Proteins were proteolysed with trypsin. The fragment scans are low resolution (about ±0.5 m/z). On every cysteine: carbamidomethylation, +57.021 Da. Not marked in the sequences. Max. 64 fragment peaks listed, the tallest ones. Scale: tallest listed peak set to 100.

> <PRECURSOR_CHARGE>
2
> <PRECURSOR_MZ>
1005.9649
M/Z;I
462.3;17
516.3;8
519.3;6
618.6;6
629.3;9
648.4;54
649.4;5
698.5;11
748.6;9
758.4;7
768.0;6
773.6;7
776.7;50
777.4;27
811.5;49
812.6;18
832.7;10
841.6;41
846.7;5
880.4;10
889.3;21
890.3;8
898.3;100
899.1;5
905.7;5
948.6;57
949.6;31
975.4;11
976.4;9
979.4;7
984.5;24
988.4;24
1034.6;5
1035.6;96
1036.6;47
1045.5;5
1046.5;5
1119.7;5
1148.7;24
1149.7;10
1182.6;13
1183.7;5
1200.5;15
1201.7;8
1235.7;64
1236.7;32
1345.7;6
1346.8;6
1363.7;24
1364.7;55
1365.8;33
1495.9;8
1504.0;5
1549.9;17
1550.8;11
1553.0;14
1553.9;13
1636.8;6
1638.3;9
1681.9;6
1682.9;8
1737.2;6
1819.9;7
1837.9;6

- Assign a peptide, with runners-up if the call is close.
  TDIEGMESLSHYWSTVR - confident, 99%

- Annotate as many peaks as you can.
  462.3 y4, 648.4 y5, 811.5 y6, 948.6 y7, 1035.6 y8, 1148.7 y9, 1235.7 y10, 618.6 y10 2+, 1364.7 y11, 1495.9 y12, 748.6 y12 2+, 1553.0 y13, 776.7 y13 2+, 1681.9 y14, 841.6 y14 2+, 898.3 y15 2+, 516.3 b5, 1200.5 b11, 1363.7 b12, 1549.9 b13, 1636.8 b14, 1346.8 y11-H2O, 768.0 y13-H2O 2+, 832.7 y14-H2O 2+, 629.3 b6-H2O, 758.4 b7-H2O, 1045.5 b10-H2O, 1182.6 b11-H2O, 1345.7 b12-H2O, 1819.9 b16-NH3, 649.4 y5 M+1, 812.6 y6 M+1, 949.6 y7 M+1, 1036.6 y8 M+1, 1149.7 y9 M+1, 1183.7 b11-H2O M+1, 1201.7 b11 M+1, 1236.7 y10 M+1, 1365.8 y11 M+1, 1550.8 b13 M+1, 1553.9 y13 M+1

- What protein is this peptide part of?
  Pyruvate carboxylase (pycA, A0A0H3JRU9), residues 796 to 812.

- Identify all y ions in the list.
  y4, y5, y6, y7, y8, y9, y10, y11, y12, y13, y14 and y15.

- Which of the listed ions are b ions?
  b5, b11, b12, b13 and b14.

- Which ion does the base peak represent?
  The signal at m/z 898.3 is annotated y15 2+: the last 15 residues (IEGMESLSHYWSTVR), charge 2+.